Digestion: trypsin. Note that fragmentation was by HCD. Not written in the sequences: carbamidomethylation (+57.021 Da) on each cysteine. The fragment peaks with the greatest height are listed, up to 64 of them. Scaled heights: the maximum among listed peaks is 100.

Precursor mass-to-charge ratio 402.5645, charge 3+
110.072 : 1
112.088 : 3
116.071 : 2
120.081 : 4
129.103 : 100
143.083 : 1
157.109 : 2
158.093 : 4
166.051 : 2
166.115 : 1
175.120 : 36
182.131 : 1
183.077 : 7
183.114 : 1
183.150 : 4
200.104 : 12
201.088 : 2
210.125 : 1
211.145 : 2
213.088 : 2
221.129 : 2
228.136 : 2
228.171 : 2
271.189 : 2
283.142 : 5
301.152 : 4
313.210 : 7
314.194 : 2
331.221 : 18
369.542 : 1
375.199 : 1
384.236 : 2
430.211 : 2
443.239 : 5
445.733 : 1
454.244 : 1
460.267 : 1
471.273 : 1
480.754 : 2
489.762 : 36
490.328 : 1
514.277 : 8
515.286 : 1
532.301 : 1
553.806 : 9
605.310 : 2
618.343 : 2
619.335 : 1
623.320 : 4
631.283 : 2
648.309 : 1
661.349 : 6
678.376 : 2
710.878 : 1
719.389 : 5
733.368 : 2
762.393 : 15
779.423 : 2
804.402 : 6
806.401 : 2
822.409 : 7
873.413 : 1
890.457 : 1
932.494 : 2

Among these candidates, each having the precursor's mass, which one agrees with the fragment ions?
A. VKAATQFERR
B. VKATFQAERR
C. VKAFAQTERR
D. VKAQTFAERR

D.

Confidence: 0.99
Assignments: 175.120 = y1+; 331.221 = y2+; 166.115 = y2++; 460.267 = y3+; 678.376 = y5+; 779.423 = y6+; 454.244 = y7++; 489.762 = y8++; 553.806 = y9++; 369.542 = y9+++; 228.171 = b2+; 157.109 = y1-H2O+; 158.093 = y1-NH3+; 313.210 = y2-H2O+; 314.194 = y2-NH3+; 443.239 = y3-NH3+; 514.277 = y4-NH3+; 661.349 = y5-NH3+; 762.393 = y6-NH3+; 890.457 = y7-NH3+; 445.733 = y7-NH3++; 480.754 = y8-H2O++; 211.145 = b2-NH3+; 183.077 = AE-H2O internal; 200.104 = AQ internal; 201.088 = AE internal; 283.142 = AQT-H2O internal; 301.152 = AQT internal; 112.088 = Imm-R-NH3; 120.081 = Imm-F